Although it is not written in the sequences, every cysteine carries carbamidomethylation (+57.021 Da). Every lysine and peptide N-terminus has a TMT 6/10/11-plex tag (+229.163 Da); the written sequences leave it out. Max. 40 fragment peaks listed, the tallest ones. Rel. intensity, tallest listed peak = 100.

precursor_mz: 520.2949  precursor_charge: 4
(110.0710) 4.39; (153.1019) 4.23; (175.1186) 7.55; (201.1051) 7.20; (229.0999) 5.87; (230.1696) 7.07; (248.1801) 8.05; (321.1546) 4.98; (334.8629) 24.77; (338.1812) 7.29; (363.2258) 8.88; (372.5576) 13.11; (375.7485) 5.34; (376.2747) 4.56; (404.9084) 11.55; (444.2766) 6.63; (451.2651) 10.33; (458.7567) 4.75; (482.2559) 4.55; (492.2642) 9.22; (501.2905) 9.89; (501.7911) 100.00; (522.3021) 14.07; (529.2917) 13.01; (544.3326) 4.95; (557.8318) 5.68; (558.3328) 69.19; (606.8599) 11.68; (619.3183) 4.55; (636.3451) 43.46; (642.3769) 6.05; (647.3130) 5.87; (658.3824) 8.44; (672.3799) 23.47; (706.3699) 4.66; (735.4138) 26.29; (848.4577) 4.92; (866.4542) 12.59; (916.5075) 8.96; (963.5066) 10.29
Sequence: YKHDLPMVNALYR (0.99)
Formula: C90[13C]8H154N22[15N]2O23S
Mass error: -2.1 ppm
Protein match: Indoleamine 2,3-dioxygenase-like protein (CTHT_0051700, G0SDG5)
Neutral mass: 2077.150 Da
Stretches of unproven order: Y1-K2
Peak labels: 110.0710 imm. H | 175.1186 y(1) | 201.1051 internal PM-CO | 229.0999 internal PM | 230.1696 whole tag | 321.1546 y(2)-NH3 | 334.8629 b(4)+++ | 338.1812 y(2) | 372.5576 b(5)+++ | 375.7485 b(2)++ | 404.9084 b(6)+++ | 444.2766 b(3)++ | 451.2651 y(3) | 482.2559 y(8)++ | 501.7911 b(4)++ | 522.3021 y(4) | 558.3328 b(5)++ | 606.8599 b(6)++ | 619.3183 y(5)-NH3 | 636.3451 y(5) | 672.3799 b(7)++ | 735.4138 y(6) | 866.4542 y(7) | 963.5066 y(8)

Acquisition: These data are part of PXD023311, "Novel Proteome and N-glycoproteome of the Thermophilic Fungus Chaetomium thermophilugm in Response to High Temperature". Species of origin: Thermochaetoides thermophila. The sample: strain: CGMCC 3.17990; material: mycelium; medium: CCM medium; time: 3 days growth; temperature: 30, 50 and 55 °C mixed in one TMT set; fraction: 10. Protease for the digest: trypsin. The instrument in this experiment was Q Exactive Plus; ions were fragmented by HCD.